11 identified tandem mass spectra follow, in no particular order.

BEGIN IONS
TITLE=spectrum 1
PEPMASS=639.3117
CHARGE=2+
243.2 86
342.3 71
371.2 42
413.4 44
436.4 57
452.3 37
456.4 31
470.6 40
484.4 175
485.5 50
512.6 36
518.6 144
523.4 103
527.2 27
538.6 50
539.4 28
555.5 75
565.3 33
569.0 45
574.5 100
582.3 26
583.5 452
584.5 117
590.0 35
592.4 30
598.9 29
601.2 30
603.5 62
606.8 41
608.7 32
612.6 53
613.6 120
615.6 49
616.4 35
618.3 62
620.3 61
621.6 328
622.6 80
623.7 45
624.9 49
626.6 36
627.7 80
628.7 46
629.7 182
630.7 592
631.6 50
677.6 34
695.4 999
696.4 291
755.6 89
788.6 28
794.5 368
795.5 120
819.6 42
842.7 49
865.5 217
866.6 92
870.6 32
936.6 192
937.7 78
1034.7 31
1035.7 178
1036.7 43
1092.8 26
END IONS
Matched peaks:
  436.4 y3 +NM(ox)R
  523.4 y4 +S
  695.4 y6 +GD
  794.5 y7 +V
  865.5 y8 +A
  936.6 y9 +A
  1035.7 y10 +V
  518.6 y10 2+
  243.2 b2 +IE
  342.3 b3 +V
  413.4 b4 +A
  484.4 b5 +A
  583.5 b6 +V
  755.6 b8 +GD
  842.7 b9 +S
  620.3 y5-H2O
  456.4 a5
  555.5 a6
  612.6 a7
  630.7 p-H2O 2+
  485.5 b5 iso1
  584.5 b6 iso1
  696.4 y6 iso1
  795.5 y7 iso1
  866.6 y8 iso1
  937.7 y9 iso1
  1036.7 y10 iso1
Proposed sequence: IEVAAVGDSNM(ox)R
Conf.: 99%
Could also be: none found
Chemical formula: C51H88N16O20S | Matched intensity: 70% | Backbone bonds with an ion: 7 of 11 | Measured neutral mass: 1276.609 Da | Stretches of unproven order: I1-E2, G7-D8, N10-R12

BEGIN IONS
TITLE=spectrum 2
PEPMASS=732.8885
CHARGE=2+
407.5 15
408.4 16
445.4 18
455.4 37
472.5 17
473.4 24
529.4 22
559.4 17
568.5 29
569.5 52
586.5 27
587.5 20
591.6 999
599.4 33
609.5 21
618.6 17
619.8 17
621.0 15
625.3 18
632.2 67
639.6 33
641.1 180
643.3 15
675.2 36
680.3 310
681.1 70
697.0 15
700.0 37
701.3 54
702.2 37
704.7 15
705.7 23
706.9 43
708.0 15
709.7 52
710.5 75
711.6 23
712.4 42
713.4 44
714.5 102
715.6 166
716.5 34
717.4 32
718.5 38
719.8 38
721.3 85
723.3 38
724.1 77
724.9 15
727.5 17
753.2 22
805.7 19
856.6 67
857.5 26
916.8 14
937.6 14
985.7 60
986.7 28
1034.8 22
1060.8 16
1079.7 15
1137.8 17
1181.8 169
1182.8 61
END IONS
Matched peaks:
  856.6 y8
  985.7 y9 +E
  1181.8 y11 +PV
  641.1 y12 2+ +V
  609.5 b6
  709.7 y7-H2O
  591.6 y11 2+ or b6-H2O
  724.1 p-H2O 2+
  857.5 y8 iso1
  986.7 y9 iso1
  1182.8 y11 iso1
Proposed sequence: LAVPVEEPPQSGNK
Conf.: 90%
Could also be: none found
Chemical formula: C64H105N17O22 | Matched intensity: 46% | Backbone bonds with an ion: 4 of 13 | Protein: Uncharacterized protein (SELMODRAFT_432362, D8TFS3) | Measured neutral mass: 1463.762 Da | Stretches of unproven order: L1-A2, P4-V5, E7-K14

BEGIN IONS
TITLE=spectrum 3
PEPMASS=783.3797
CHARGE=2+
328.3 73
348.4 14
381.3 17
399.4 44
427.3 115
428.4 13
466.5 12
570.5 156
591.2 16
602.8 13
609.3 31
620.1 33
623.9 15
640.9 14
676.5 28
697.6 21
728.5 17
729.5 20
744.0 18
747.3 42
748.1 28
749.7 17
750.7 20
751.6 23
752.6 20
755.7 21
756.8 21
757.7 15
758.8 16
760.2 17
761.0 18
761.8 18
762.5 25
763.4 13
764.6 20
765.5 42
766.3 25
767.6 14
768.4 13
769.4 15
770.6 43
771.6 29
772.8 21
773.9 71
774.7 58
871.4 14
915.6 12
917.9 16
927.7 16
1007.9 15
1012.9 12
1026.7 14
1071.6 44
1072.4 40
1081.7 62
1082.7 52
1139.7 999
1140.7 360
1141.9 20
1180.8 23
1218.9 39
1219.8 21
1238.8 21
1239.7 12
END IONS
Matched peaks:
  1139.7 y10
  570.5 y10 2+
  1238.8 y11 +V
  620.1 y11 2+
  676.5 y12 2+ +L
  328.3 b3 +VDL
  427.3 b4 +V
  762.5 y7-H2O
  399.4 a4
  428.4 b4 iso1
  763.4 y7-H2O iso1
  1140.7 y10 iso1
  1239.7 y11 iso1
Proposed sequence: VDLVPDFEM(ox)GVSNK
Conf.: 90%
Could also be: none found
Chemical formula: C68H108N16O24S | Matched intensity: 61% | Backbone bonds with an ion: 3 of 13 | Measured neutral mass: 1564.745 Da | Stretches of unproven order: V1-D2, P5-K14

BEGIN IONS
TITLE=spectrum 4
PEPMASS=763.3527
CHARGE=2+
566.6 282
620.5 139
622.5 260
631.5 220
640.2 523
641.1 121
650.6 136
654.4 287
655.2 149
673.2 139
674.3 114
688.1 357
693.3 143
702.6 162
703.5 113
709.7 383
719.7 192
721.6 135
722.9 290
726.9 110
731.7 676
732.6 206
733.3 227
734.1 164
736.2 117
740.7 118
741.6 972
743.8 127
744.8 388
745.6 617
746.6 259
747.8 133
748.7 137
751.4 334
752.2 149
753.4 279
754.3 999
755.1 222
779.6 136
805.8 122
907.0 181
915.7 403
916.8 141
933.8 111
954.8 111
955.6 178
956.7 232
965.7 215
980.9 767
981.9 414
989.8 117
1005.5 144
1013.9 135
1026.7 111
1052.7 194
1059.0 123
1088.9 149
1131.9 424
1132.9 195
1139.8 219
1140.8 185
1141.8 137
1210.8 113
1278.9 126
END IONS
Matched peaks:
  1005.5 b9
  754.3 p-H2O 2+
Proposed sequence: DSIASSWEEFQAR
Conf.: 90%
Could also be: none found
Chemical formula: C66H96N18O24 | Matched intensity: 7% | Backbone bonds with an ion: 1 of 12 | Measured neutral mass: 1524.691 Da | Stretches of unproven order: D1-E9, F10-R13

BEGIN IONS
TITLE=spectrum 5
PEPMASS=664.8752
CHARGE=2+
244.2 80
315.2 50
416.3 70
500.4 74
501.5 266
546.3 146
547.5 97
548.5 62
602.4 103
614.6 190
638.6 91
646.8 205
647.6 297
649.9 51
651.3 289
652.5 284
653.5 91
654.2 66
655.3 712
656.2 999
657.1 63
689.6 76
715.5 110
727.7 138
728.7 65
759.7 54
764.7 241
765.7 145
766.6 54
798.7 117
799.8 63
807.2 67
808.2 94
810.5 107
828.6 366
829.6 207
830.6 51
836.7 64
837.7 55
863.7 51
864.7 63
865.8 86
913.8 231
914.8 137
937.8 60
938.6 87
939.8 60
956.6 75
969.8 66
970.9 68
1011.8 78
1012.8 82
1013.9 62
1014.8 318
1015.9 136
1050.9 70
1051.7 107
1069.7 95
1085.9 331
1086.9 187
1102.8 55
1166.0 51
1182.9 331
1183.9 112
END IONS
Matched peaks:
  501.5 y4
  614.6 y5 +I
  727.7 y6 +L
  798.7 y7 +A
  913.8 y8 +D
  1014.8 y9 +T
  1085.9 y10 +A
  244.2 b2 +DQ
  315.2 b3 +A
  416.3 b4 +T
  602.4 b6 +DA
  715.5 b7 +L
  828.6 b8 +I
  956.6 b9 +Q
  1069.7 b10 +L
  1182.9 b11 +I
  810.5 b8-H2O
  938.6 b9-H2O
  1051.7 b10-H2O
  656.2 p-H2O 2+
  728.7 y6 iso1
  799.8 y7 iso1
  829.6 b8 iso1
  914.8 y8 iso1
  1015.9 y9 iso1
  1086.9 y10 iso1
  1183.9 b11 iso1
Proposed sequence: DQATDALIQLIK
Conf.: 99%
Could also be: none found
Chemical formula: C58H101N15O20 | Matched intensity: 54% | Backbone bonds with an ion: 10 of 11 | Measured neutral mass: 1327.736 Da | Stretches of unproven order: D1-Q2

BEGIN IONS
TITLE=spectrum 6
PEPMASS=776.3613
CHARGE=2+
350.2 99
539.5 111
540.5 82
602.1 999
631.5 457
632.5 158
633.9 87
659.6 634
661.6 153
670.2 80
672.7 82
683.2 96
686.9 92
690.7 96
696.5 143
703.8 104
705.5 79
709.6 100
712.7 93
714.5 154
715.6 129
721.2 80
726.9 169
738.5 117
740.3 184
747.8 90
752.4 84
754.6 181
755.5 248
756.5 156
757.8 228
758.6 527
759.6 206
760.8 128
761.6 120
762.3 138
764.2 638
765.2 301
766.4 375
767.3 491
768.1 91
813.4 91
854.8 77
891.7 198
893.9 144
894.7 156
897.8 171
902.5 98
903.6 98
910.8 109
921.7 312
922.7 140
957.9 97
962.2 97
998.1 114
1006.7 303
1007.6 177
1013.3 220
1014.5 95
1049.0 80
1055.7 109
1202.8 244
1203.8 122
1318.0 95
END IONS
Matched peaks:
  631.5 y6
  891.7 y8 +IM(ox)
  1006.7 y9 +D
  1202.8 y11 +PV
  602.1 y11 2+
  659.6 y12 2+ +D
  350.2 b3 +SFD
  921.7 b8
  903.6 b8-H2O
  767.3 p-H2O 2+
  632.5 y6 iso1
  922.7 b8 iso1
  1007.6 y9 iso1
  1203.8 y11 iso1
Proposed sequence: SFDPVDIM(ox)PGGSWK
Conf.: 90%
Could also be: none found
Chemical formula: C70H102N16O22S | Matched intensity: 37% | Backbone bonds with an ion: 5 of 13 | Measured neutral mass: 1550.708 Da | Stretches of unproven order: S1-F2, P4-V5, I7-M8, P9-K14

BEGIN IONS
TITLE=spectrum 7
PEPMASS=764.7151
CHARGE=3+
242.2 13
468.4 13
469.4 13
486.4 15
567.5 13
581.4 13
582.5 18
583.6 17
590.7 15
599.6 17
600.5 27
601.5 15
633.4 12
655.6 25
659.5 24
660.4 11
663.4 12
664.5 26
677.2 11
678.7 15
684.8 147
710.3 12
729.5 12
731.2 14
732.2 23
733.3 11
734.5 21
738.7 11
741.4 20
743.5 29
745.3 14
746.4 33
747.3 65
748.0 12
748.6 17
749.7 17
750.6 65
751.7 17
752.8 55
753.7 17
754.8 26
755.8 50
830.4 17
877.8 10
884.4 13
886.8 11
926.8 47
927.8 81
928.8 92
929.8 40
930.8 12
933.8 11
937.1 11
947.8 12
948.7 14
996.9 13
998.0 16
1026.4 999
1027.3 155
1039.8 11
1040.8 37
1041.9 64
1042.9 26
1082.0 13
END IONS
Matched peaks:
  1026.4 y18 2+
  684.8 y18 3+
  741.4 b7
  927.8 b8 +W
  1040.8 b9 +L
Proposed sequence: LQPGSEEWLSLYTFGTHQAK
Conf.: 90%
Could also be: none found
Chemical formula: C105H154N26O32 | Matched intensity: 47% | Backbone bonds with an ion: 4 of 19 | Measured neutral mass: 2291.123 Da | Stretches of unproven order: L1-Q2, P3-E7, S10-K20

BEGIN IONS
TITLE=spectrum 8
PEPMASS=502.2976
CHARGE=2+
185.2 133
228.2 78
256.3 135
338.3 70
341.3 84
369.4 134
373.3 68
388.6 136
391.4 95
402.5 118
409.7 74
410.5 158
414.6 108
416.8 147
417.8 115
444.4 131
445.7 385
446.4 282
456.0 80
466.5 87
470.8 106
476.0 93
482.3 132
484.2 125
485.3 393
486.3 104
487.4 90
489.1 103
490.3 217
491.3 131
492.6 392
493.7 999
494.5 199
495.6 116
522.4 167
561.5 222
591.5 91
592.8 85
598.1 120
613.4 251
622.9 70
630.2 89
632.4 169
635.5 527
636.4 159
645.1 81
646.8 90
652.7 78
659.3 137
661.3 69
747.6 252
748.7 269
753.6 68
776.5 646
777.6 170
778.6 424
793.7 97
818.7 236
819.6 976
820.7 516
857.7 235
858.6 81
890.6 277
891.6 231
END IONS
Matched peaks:
  522.4 y4
  635.5 y5 +L
  748.7 y6 +L
  819.6 y7 +A
  410.5 y7 2+
  890.6 y8 +A
  185.2 b2 +LA
  256.3 b3 +A
  369.4 b4 +L
  857.7 b8
  493.7 p-H2O 2+
  636.4 y5 iso1
  820.7 y7 iso1
  858.6 b8 iso1
Proposed sequence: LAALLM(ox)EVK
Conf.: 99%
Could also be: none found
Chemical formula: C45H82N10O13S | Matched intensity: 38% | Backbone bonds with an ion: 6 of 8 | Measured neutral mass: 1002.581 Da | Stretches of unproven order: M6-V8

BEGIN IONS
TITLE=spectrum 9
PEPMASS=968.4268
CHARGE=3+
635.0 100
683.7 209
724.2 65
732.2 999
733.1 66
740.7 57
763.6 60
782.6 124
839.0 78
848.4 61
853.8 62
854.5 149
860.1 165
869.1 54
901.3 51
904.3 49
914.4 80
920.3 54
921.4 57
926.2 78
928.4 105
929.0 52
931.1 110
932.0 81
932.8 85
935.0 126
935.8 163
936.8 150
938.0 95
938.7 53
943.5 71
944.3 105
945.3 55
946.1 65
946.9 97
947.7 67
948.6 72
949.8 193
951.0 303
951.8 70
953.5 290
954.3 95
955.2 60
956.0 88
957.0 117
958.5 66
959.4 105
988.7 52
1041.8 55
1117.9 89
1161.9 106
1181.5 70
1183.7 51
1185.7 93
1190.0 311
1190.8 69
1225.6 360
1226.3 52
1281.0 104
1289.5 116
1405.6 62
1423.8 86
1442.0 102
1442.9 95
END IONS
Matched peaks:
  928.4 y8
  635.0 y11 2+ +PQD
  683.7 y12 2+ +P
  732.2 y13 2+ +P
  782.6 y14 2+ +T
  854.5 y16 2+ +GS
  935.8 y17 2+ +Y
  1117.9 y20 2+ +SEM(ox)
  1190.0 y22 2+ +GS
  1289.5 y24 2+ +QA
  860.1 y24 3+
  931.1 b17 2+
Proposed sequence: YYQAGSSEM(ox)YGSTPPPQDEATAFHPR
Conf.: 90%
Could also be: none found
Chemical formula: C127H179N33O44S | Matched intensity: 36% | Backbone bonds with an ion: 11 of 25 | Measured neutral mass: 2902.259 Da | Stretches of unproven order: Q3-A4, G5-S6, S7-M9, G11-S12, P16-Q17, E19-R26

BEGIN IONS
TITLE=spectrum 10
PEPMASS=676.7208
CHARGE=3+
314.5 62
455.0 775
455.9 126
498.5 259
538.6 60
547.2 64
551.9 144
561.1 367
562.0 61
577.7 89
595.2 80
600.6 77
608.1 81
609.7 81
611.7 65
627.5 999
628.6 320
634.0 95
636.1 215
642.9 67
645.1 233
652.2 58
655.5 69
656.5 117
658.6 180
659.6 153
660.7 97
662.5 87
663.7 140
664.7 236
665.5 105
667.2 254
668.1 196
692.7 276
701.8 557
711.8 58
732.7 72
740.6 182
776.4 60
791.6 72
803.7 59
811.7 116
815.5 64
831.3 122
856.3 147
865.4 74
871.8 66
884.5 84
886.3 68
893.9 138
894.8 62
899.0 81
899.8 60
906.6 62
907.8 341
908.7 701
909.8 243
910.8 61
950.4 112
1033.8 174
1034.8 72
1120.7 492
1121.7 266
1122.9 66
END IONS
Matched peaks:
  627.5 y5
  314.5 y5 2+
  740.6 y6 +L
  811.7 y7 +A
  908.7 y8 +P
  455.0 y8 2+
  498.5 y9 2+ +S
  907.8 y17 2+
  776.4 b7
  1033.8 b10 +SGL
  1120.7 b11 +S
  561.1 b11 2+
  609.7 b12 2+ +P
  645.1 b13 2+ +A
  701.8 b14 2+ +L
  791.6 y15-H2O 2+
  551.9 b11-H2O 2+
  600.6 b12-H2O 2+
  636.1 b13-H2O 2+
  692.7 b14-H2O 2+
  628.6 y5 iso1
  909.8 y8 iso1
  1034.8 b10 iso1
  1121.7 b11 iso1
Proposed sequence: TIDVHPISGLSPALPELLR
Conf.: 90%
Could also be: none found
Chemical formula: C92H154N24O27 | Matched intensity: 64% | Backbone bonds with an ion: 7 of 18 | Measured neutral mass: 2027.141 Da | Stretches of unproven order: T1-I2, D3-I7, S8-L10, P15-R19

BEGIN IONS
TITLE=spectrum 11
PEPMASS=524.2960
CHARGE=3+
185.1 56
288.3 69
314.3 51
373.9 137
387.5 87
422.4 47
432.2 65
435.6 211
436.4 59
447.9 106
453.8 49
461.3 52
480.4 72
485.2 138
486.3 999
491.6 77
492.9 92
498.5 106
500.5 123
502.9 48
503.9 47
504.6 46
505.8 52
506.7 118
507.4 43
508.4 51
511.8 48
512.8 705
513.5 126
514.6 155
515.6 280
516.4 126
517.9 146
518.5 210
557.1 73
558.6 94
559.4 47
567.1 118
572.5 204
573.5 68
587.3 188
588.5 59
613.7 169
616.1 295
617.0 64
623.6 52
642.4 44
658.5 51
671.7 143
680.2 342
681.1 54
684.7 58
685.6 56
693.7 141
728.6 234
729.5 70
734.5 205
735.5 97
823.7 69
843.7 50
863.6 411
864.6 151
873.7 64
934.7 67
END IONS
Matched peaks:
  435.6 y3 +PYR
  572.5 y4 +H
  671.7 y5 +V
  728.6 y6 +G
  658.5 y11 2+
  843.7 b8
  422.4 b8 2+
  500.5 b10 2+ +GV
  498.5 b5-H2O
  518.5 p-H2O 3+
  436.4 y3 iso1
  573.5 y4 iso1
Proposed sequence: IAAFLVDLGVHPYR
Conf.: 99%
Could also be: none found
Chemical formula: C75H115N19O18 | Matched intensity: 18% | Backbone bonds with an ion: 5 of 13 | Measured neutral mass: 1569.866 Da | Stretches of unproven order: I1-A3, F4-L8, P12-R14

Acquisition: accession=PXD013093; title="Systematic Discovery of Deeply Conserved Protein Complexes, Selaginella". Species of origin: Selaginella moellendorffii. Digested with trypsin. Source instrument: Orbitrap Fusion Lumos. Fragments were measured at unit resolution, so match them within 0.5 m/z.